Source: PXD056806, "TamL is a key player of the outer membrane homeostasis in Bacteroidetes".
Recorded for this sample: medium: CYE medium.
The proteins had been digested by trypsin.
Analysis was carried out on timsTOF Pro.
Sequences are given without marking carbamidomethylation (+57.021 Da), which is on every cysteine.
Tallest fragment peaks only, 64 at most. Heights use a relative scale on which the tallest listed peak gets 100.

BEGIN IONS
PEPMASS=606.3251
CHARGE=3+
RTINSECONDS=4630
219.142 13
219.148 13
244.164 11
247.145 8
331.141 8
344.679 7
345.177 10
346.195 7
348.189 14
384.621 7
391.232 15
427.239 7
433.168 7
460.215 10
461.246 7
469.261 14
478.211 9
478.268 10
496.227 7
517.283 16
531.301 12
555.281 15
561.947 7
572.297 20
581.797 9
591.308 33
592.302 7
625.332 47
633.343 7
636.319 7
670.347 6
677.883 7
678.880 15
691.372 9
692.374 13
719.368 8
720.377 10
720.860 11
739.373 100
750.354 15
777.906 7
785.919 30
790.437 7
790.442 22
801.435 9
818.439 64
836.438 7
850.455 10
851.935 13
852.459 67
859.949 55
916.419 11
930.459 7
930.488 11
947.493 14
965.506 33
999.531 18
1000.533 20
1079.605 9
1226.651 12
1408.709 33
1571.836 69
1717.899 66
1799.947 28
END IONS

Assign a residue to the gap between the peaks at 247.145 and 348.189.
Between the peaks lies a gap of 101.044, matching threonine (T), for which the residue mass is 101.048.

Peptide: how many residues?
15 residues.

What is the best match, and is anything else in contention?
VFTDKNIFLNFSFPK
Chance of being right: 0.99
Other candidates: none found

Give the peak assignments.
a2 219.148, y2 244.164, b2 247.145, int. TDK 345.177, b3 348.189, y3 391.232, y4-NH3 461.246, y4 478.268, b5 591.308, y5 625.332, b11²⁺ 670.347, y11²⁺ 677.883, y6 739.373, y13²⁺ 785.919, a7 790.442, b7 818.439, y14-H2O²⁺ 850.455, y7 852.459, b8-H2O 947.493, b8 965.506, y8 999.531, y8 iso1 1000.533, y10 1226.651, b12-H2O 1408.709, y14 1717.899

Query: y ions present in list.
y2, y3, y4, y5, y6, y7, y8, y10, y11, y13 and y14.